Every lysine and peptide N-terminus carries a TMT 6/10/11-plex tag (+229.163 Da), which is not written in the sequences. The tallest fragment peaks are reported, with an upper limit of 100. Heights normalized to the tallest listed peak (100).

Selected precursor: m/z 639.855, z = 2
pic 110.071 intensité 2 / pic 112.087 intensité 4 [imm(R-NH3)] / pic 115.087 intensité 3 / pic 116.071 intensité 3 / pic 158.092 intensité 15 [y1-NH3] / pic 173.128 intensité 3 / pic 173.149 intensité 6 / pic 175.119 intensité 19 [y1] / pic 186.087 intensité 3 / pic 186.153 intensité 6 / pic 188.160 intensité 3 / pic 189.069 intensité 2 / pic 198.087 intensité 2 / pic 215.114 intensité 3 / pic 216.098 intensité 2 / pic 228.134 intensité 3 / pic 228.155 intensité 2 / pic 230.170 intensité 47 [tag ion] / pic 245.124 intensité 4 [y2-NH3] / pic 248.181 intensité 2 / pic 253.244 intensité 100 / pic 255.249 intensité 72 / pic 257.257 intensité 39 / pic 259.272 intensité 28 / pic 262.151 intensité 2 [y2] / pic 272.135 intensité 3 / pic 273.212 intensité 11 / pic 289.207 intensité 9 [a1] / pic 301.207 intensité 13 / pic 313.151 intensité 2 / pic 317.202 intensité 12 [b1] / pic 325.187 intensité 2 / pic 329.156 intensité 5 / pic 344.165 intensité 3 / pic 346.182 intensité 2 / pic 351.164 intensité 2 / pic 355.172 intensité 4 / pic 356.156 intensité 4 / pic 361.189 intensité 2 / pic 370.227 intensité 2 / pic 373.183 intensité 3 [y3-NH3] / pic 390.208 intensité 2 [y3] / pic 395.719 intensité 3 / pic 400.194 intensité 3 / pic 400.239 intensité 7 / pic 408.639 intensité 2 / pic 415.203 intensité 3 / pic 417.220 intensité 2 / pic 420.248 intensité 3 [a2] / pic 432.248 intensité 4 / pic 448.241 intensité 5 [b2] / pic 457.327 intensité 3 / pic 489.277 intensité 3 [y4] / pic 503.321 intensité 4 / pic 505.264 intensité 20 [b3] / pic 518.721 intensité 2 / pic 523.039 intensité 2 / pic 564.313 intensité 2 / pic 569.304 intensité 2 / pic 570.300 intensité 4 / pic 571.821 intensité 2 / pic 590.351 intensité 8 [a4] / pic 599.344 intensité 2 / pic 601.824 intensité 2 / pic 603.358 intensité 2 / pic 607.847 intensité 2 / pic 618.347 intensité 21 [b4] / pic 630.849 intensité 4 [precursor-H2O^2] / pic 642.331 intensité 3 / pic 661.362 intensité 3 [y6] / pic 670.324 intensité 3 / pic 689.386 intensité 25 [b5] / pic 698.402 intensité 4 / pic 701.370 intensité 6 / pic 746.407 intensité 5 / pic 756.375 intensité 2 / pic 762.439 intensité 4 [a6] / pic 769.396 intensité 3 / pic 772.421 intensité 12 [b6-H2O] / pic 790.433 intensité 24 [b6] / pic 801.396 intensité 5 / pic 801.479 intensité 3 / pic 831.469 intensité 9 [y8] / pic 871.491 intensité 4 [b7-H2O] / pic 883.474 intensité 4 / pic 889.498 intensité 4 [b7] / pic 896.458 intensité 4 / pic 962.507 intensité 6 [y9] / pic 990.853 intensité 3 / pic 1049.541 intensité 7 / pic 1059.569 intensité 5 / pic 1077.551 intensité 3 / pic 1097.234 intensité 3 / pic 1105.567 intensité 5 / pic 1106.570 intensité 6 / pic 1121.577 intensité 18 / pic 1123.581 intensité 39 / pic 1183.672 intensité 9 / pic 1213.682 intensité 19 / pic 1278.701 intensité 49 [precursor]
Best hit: SMGLATVQSR
Probability: 0.99
Competing matches: none found
Theoretical neutral mass: 1277.6965 Da; Explained intensity: 37%; Protein's organism: Pisum sativum; Stretches of unproven order: none

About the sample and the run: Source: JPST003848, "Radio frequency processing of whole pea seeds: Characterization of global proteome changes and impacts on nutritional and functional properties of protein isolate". The sample material stems from Lathyrus oleraceus subsp. oleraceus. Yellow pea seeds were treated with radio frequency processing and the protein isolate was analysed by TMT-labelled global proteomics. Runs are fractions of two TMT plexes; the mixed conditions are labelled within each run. Conditions of this sample: material: seed protein isolate. The digesting enzyme was trypsin. Instrument of acquisition: Q Exactive.